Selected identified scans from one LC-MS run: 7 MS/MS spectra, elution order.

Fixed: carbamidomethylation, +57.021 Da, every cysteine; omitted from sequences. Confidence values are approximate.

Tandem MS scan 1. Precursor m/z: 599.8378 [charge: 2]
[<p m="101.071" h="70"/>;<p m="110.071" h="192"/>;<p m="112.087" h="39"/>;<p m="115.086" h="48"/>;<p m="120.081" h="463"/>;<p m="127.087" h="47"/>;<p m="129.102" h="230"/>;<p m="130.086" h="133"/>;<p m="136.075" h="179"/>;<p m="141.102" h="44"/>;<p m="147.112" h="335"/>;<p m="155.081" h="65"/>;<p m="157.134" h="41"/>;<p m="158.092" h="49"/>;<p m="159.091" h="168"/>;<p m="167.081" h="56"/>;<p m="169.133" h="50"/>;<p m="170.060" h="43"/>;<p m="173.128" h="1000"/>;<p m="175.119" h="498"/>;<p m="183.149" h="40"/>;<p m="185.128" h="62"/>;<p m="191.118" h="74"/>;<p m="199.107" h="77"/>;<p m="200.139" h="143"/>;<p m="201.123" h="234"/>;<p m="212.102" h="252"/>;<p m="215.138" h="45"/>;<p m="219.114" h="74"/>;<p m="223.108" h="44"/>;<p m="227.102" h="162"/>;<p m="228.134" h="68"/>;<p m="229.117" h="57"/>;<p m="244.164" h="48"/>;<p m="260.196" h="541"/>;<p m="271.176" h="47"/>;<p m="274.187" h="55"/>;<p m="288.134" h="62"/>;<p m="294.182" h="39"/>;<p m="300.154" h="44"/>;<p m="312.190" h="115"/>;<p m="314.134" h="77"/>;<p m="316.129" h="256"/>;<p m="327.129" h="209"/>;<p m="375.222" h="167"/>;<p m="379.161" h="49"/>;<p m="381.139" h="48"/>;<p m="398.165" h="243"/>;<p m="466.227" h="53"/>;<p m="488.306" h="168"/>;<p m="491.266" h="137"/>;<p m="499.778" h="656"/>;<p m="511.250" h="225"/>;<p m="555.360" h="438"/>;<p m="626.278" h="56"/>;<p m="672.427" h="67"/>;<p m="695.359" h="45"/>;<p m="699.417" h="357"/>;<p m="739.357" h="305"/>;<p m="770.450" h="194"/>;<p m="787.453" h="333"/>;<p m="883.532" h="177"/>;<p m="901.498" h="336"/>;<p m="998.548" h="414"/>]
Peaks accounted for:
y1 +K 147.11
y2 +I 260.20
y3 +D 375.22
y4 +I 488.31
y6 +AL 672.43
y7 +D 787.45
y8 +N 901.50
y9 +P 998.55
y9++ 499.78
b2 +SL 201.12
y1-H2O 129.10
y1-NH3 130.09
y9-NH3++ 491.27
a2 173.13
int AL-CO 157.13
int AL 185.13
int PN 212.10
int ID 229.12
int DAL 300.15
int PND 327.13
int PNDA 398.17
int PNDAL 511.25
Candidate: SLPNDALIDIK
Chance of being right: 99%
Lower-ranked matches: none in contention
Modifications: none
Precursor mass error: +0.5 ppm
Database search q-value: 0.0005
Observed mass: 1197.661 Da

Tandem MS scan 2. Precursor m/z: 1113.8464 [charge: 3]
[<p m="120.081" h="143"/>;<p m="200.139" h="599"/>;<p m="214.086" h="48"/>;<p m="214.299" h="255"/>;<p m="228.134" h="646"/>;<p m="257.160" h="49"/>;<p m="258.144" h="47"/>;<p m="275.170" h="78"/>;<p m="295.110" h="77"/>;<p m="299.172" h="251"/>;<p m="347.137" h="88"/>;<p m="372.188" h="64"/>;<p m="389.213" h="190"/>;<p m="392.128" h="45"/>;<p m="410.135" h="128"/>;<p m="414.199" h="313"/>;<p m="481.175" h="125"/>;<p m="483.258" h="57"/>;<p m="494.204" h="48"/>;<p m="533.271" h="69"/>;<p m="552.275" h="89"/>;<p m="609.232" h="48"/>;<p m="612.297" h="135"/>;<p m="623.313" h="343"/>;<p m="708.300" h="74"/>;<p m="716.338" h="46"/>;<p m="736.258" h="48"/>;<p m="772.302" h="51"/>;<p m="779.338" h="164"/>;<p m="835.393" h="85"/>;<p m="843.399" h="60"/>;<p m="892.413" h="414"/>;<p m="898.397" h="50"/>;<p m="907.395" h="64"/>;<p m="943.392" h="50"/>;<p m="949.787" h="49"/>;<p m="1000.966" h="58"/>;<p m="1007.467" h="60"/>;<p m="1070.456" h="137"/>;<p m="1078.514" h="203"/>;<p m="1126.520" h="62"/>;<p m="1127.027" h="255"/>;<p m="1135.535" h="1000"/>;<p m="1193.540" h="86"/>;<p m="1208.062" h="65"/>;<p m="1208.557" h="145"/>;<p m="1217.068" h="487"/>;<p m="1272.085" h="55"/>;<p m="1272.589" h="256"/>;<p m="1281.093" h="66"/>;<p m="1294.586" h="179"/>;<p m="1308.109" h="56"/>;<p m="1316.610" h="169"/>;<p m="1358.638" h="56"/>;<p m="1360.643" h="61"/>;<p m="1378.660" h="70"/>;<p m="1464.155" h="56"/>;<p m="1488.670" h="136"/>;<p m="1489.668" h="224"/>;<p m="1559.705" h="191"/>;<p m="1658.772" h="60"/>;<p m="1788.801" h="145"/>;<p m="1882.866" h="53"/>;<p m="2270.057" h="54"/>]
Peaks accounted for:
y2 +QK 275.17
y3 +N 389.21
y4 +Y 552.28
y5 +A 623.31
y7 +PD 835.39
y8 +G 892.41
y10 +SV 1078.51
y11 +D 1193.54
y12 +T 1294.59
y14 +GH 1488.67
y15 +A 1559.71
y16 +V 1658.77
y19++ +NVE 1000.97
y22 +PAT 2270.06
y22++ 1135.54
y23++ +Y 1217.07
y24++ +Q 1281.09
y25++ +A 1316.61
b2 +NL 228.13
b3 +A 299.17
b4 +D 414.20
b6 +FM[Oxidation] 708.30
b7 +A 779.34
b8 +Q 907.40
b9 +Y 1070.46
y2-H2O 257.16
y2-NH3 258.14
y3-NH3 372.19
y22-H2O++ 1126.52
y22-NH3++ 1127.03
y23-H2O++ 1208.06
y23-NH3++ 1208.56
y24-H2O++ 1272.09
y24-NH3++ 1272.59
y25-NH3++ 1308.11
b8-CH4SO 843.40
a2 200.14
int FM[Oxidation] 295.11
int M[Oxidation]AQ 347.14
int DFM[Oxidation] 410.14
int ADFM[Oxidation] 481.18
int PATNV 483.26
int FM[Oxidation]AQ 494.20
int PATNVE 612.30
imm(F) 120.08
y14 isotope 1489.67
Candidate: NLADFM[Oxidation]AQYPATNVEVAGHTDSVGPDAYNQK
Chance of being right: 99%
Lower-ranked matches: none in contention
Modifications: oxidation on M6
Precursor mass error: +0.7 ppm
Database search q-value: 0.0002
Observed mass: 3338.517 Da

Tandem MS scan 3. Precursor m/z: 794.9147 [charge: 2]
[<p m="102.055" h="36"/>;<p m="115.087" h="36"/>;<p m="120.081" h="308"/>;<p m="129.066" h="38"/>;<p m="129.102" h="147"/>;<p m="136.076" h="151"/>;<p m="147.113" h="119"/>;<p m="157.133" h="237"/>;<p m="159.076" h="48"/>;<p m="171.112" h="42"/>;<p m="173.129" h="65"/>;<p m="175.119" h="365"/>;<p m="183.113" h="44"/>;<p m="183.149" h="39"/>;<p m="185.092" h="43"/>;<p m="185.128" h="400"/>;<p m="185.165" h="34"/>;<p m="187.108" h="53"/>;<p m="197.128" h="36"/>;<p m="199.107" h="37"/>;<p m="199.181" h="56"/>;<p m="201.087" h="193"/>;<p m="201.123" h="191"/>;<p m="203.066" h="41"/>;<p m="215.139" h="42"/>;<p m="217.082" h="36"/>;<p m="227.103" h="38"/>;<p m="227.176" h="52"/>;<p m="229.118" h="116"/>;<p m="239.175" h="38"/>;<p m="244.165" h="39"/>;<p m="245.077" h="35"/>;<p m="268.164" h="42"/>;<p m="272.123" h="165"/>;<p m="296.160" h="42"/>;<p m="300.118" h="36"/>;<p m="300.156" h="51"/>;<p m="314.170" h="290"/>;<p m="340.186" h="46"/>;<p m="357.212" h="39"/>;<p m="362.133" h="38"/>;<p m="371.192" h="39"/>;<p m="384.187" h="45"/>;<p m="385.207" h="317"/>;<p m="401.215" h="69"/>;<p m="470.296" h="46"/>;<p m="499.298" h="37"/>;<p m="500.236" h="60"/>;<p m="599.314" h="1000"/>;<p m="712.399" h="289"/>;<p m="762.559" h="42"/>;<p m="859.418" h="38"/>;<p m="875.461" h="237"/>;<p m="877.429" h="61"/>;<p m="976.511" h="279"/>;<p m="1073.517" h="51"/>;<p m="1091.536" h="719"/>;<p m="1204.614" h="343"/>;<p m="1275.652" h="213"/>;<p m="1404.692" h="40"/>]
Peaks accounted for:
y1 +R 175.12
y3 +PE 401.22
y5 +PT 599.31
y6 +I 712.40
y7 +Y 875.46
y8 +T 976.51
y9 +D 1091.54
y10 +L 1204.61
y11 +A 1275.65
y12 +E 1404.69
b2 +LA 185.13
b3 +E 314.17
b4 +A 385.21
b8 877.43
y3-NH3 384.19
y9-H2O 1073.52
b3-H2O 296.16
b8-H2O 859.42
a2 157.13
a4 357.21
int PT-CO 171.11
int PT 199.11
int AE 201.09
int LD-CO 201.12
int DT 217.08
int PE 227.10
int LD 229.12
int AEA 272.12
int ALD 300.16
imm(E) 102.06
imm(Y) 136.08
Candidate: LAEALDTYIPTPER
Chance of being right: 99%
Lower-ranked matches: none in contention
Modifications: none
Precursor mass error: +0.3 ppm
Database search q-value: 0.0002
Observed mass: 1587.815 Da

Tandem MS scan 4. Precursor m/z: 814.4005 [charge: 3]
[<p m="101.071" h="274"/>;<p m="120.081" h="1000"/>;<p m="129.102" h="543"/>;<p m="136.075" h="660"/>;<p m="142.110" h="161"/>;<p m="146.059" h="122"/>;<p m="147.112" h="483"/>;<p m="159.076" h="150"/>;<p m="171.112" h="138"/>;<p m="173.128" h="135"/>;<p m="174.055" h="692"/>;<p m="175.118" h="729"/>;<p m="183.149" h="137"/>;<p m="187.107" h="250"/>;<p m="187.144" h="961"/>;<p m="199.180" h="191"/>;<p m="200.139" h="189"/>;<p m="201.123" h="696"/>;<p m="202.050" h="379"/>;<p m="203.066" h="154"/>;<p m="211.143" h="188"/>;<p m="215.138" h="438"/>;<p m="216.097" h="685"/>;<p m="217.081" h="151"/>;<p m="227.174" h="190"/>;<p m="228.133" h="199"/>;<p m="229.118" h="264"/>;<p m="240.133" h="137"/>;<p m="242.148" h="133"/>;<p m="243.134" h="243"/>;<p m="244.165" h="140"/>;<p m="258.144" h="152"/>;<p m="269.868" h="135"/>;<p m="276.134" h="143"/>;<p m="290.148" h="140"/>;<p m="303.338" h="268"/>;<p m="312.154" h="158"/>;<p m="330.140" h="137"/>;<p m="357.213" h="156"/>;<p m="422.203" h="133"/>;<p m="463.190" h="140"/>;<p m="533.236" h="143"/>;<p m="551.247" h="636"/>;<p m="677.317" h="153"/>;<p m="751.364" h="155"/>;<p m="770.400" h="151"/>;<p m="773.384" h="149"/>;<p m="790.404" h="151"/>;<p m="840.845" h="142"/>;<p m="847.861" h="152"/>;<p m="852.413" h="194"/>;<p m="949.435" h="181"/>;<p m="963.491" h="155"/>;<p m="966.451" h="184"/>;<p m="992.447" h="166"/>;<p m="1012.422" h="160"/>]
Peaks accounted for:
y1 +K 147.11
y3 +QM[Oxidation] 422.20
y4 +E 551.25
y6 +TV 751.36
y7 +T 852.41
y8 +N 966.45
b2 +TL 215.14
b6 677.32
b7 +I 790.40
y1-H2O 129.10
y2-H2O 276.13
y4-H2O 533.24
y8-NH3 949.44
b3-NH3 312.15
b7-NH3 773.38
a2 187.14
int SQN 330.14
int NNSF 463.19
imm(Q) 101.07
imm(F) 120.08
Candidate: TLNNSFIILDESQNTTVEQM[Oxidation]K
Chance of being right: 90%
Lower-ranked matches: none in contention
Modifications: oxidation on M20
Precursor mass error: +0.2 ppm
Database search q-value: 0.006
Observed mass: 2440.180 Da

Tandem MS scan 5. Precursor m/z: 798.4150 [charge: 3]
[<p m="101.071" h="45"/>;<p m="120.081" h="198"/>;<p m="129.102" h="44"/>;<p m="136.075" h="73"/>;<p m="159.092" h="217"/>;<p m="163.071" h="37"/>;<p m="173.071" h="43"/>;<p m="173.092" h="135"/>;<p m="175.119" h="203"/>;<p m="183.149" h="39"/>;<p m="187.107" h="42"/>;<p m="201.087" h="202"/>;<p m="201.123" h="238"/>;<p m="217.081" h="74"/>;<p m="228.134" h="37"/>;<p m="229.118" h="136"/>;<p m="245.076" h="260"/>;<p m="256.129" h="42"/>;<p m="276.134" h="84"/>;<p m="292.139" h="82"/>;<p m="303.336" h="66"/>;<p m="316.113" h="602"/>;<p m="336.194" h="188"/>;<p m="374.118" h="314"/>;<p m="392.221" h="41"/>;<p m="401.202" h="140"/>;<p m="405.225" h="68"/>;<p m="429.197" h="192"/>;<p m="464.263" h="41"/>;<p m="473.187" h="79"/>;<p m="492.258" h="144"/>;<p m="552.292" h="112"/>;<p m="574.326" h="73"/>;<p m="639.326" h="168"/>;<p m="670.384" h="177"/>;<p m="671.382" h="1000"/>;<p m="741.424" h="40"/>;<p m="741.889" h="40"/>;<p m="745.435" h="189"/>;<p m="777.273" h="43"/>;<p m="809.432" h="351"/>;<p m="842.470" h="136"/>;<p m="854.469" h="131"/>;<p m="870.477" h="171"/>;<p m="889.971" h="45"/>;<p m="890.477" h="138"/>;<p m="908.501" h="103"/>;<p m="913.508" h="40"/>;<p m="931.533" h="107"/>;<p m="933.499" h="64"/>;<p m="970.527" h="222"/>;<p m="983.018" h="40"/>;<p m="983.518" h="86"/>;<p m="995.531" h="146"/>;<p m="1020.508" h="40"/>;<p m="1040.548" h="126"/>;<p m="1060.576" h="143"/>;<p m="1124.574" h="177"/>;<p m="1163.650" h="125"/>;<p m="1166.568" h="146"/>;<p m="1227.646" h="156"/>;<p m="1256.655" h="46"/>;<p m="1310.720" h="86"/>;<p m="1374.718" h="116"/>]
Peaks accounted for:
y1 +R 175.12
y6 574.33
y7 +P 671.38
y7++ 336.19
y9 +AQ 870.48
y12 +PLM[Oxidation] 1227.65
y13 +F 1374.72
y17++ 889.97
y19++ +VS 983.02
b2 +AE 201.09
b3 +D 316.11
b4 +I 429.20
y12-CH4SO 1163.65
y13-CH4SO 1310.72
a2 173.09
a4 401.20
int PGH 292.14
int PGHI 405.23
int PGHIF 552.29
imm(Q) 101.07
imm(F) 120.08
y19++ isotope 983.52
Candidate: AEDIVSPGHIFPLM[Oxidation]AQPGGTLAR
Chance of being right: 99%
Lower-ranked matches: none in contention
Modifications: oxidation on M14
Precursor mass error: +0.9 ppm
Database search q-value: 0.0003
Observed mass: 2392.223 Da

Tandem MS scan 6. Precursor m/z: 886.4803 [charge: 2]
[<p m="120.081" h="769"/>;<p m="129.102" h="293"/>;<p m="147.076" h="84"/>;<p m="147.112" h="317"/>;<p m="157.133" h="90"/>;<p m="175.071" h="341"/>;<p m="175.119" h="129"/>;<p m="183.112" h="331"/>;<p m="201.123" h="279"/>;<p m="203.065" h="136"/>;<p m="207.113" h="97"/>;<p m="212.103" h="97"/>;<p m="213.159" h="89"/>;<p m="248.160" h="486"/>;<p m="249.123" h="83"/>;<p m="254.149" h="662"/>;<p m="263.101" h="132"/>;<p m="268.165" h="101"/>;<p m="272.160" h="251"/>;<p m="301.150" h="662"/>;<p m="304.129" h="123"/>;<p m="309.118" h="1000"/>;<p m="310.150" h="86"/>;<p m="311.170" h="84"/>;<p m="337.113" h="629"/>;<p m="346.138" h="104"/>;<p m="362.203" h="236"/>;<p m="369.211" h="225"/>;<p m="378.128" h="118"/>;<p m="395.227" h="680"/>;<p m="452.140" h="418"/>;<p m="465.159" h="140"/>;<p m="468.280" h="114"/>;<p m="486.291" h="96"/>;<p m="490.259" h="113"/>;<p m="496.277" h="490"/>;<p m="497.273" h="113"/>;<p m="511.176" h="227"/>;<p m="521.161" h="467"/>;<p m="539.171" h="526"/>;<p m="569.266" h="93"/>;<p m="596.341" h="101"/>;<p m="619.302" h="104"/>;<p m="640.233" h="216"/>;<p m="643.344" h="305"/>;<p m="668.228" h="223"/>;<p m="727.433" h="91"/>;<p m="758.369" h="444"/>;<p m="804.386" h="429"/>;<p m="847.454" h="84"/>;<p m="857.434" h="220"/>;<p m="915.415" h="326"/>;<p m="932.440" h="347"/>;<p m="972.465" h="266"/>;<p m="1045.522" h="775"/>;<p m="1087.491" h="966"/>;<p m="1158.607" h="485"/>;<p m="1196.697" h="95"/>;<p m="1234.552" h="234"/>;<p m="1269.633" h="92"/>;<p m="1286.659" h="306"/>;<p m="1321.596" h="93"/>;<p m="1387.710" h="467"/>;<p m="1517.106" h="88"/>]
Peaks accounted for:
y1 +K 147.11
y4 +SGA 362.20
y5 +Q 490.26
y6 +E 619.30
y8 +NA 804.39
y9 +Q 932.44
y10 +I 1045.52
y11 +L 1158.61
y12 +Q 1286.66
y13 +T 1387.71
b2 +VT 201.12
b3 +A 272.16
b5 +LT 486.29
b7 +QL 727.43
y1-H2O 129.10
y9-NH3 915.42
y12-NH3 1269.63
b2-H2O 183.11
b3-H2O 254.15
b5-H2O 468.28
b6-H2O 596.34
Candidate: VTALTQLIQNAEQSGAK
Chance of being right: 99%
Lower-ranked matches: none in contention
Modifications: none
Precursor mass error: -0.9 ppm
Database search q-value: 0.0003
Observed mass: 1770.946 Da

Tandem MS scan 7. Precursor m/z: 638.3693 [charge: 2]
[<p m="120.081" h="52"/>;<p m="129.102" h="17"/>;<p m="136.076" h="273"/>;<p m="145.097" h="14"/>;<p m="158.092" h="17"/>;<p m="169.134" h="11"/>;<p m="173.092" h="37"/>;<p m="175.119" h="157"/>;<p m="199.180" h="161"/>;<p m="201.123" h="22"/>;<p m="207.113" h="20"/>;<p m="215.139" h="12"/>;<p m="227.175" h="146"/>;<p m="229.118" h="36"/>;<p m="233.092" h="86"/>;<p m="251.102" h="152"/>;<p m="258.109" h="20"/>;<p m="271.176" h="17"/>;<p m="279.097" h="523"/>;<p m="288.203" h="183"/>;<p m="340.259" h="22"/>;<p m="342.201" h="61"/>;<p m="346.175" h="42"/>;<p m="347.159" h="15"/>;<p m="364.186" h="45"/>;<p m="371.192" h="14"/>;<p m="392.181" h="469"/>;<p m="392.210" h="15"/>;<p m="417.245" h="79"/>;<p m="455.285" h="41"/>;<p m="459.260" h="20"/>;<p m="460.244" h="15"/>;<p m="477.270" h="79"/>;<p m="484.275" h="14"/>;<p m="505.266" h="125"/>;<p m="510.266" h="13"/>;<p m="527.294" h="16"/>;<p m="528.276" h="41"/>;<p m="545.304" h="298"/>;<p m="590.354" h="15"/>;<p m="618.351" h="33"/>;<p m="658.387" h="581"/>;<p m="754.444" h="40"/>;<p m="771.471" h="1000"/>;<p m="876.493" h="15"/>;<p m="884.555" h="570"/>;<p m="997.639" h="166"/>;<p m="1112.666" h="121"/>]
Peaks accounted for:
y1 +R 175.12
y2 +I 288.20
y3 +E 417.25
y4 +Q 545.30
y5 +I 658.39
y6 +L 771.47
y7 +I 884.56
y8 +I 997.64
y9 +D 1112.67
b2 +YD 279.10
b3 +I 392.18
b4 +I 505.27
b5 +L 618.35
y1-NH3 158.09
y2-NH3 271.18
y4-H2O 527.29
y4-NH3 528.28
y6-NH3 754.44
a2 251.10
a3 364.19
a4 477.27
a5 590.35
int II-CO 199.18
int DI-CO 201.12
int II 227.18
int DI 229.12
int QE 258.11
int IIL 340.26
int DII 342.20
int IQE 371.19
int DIIL 455.29
int LIQE 484.28
imm(Y) 136.08
Candidate: YDIILIQEIR
Chance of being right: 99%
Lower-ranked matches: none in contention
Modifications: none
Precursor mass error: +0.5 ppm
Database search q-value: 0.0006
From protein: Deoxyribonuclease gamma (DNASE1L3, A0A2B4STH0)
Observed mass: 1274.724 Da

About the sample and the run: enzyme=trypsin. Analysis was carried out on Q Exactive HF.